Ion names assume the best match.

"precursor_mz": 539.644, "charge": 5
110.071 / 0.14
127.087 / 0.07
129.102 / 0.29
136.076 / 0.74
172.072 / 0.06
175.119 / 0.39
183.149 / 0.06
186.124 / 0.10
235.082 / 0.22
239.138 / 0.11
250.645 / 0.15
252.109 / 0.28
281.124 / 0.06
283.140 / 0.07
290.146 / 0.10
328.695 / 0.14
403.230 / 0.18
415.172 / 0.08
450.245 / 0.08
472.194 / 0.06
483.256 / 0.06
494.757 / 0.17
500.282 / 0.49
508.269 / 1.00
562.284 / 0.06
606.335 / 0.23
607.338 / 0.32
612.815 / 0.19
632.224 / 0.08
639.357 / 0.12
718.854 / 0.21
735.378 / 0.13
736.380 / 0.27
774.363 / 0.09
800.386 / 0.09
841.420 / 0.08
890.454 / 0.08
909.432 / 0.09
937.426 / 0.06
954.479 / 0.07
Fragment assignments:
| m/z | ion |
|---|---|
| 175.119 | y1 |
| 290.146 | y2 |
| 403.230 | y3 |
| 500.282 | y4 |
| 250.645 | y4(2+) |
| 954.479 | y8 |
| 612.815 | y10(2+) |
| 718.854 | y12(2+) |
| 800.386 | y13(2+) |
| 252.109 | b2 |
| 415.172 | b3 |
| 472.194 | b4 |
| 632.224 | b5 |
| 483.256 | y4-17 |
| 235.082 | b2-17 |
| 186.124 | GK internal |
| 110.071 | H immonium |
| 136.076 | Y immonium |
First choice: NHYGC(cam)YDGKYPDNRPHGYPLDR
ID confidence: high, 99%
PTMs: carbamidomethylation on C5; Explained intensity: 50%; Backbone bonds with an ion: 12 of 21; Source protein: Tyrosinase copper-binding domain-containing protein (O3P69_015363, A0AAW0T582); Residues: 628-649; Organism: Scylla paramamosain; Measured neutral mass: 2693.184 Da; Peptide ends: one end was not made by the enzyme

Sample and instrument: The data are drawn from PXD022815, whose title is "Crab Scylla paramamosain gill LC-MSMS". The biological source of the sample is Scylla paramamosain. The digesting enzyme was trypsin. Acquisition details: instrument Orbitrap Fusion Lumos, fragmentation HCD.